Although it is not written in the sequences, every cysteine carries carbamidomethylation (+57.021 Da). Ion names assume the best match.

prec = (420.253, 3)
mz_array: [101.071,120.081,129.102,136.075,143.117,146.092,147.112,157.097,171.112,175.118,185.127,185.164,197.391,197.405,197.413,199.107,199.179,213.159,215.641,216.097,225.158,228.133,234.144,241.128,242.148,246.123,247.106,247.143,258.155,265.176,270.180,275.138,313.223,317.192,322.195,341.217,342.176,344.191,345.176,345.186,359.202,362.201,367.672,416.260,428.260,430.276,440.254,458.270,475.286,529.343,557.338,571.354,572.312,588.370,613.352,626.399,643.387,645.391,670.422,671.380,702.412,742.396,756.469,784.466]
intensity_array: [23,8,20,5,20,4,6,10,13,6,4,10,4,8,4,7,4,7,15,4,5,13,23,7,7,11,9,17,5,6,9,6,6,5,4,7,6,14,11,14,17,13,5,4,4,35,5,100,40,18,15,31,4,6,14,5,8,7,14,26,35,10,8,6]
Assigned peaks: 101.071 = immonium Q | 129.102 = y1-H2O | 143.117 = internal-GL-CO | 147.112 = y1 | 157.097 = internal-VG | 171.112 = internal-GL | 185.164 = internal-LV-CO | 213.159 = internal-LV | 216.097 = internal-QS | 228.133 = internal-GGL | 234.144 = y2 | 241.128 = b2-NH3 | 242.148 = internal-LQ | 258.155 = b2 | 270.180 = internal-LVG | 317.192 = a3 | 341.217 = internal-GGLL | 344.191 = y3-H2O | 345.176 = y3-NH3 | 345.186 = b3 | 362.201 = y3 | 430.276 = a4 | 458.270 = b4 | 475.286 = y4 | 529.343 = a5 | 557.338 = b5 | 588.370 = y5 | 643.387 = a7 | 645.391 = y6 | 671.380 = b7 | 702.412 = y7 | 756.469 = a8 | 784.466 = b8
Peptide call: TRSLVGGLLQSK, probability 99%
Modified residues: none
Theoretical neutral mass: 1257.7405 Da
Share of listed intensity explained: 68%
Protein match: Nuclear pore complex protein Nup98-Nup96 (NUP98, P52948)
Organism: Homo sapiens

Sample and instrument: Organism of origin: Homo sapiens. Sample details: strain: HEK293; material: cells; extract: total proteome; method: SILAC labelling; fraction: 12. The proteins underwent trypsin digestion. Peptides were fragmented with HCD.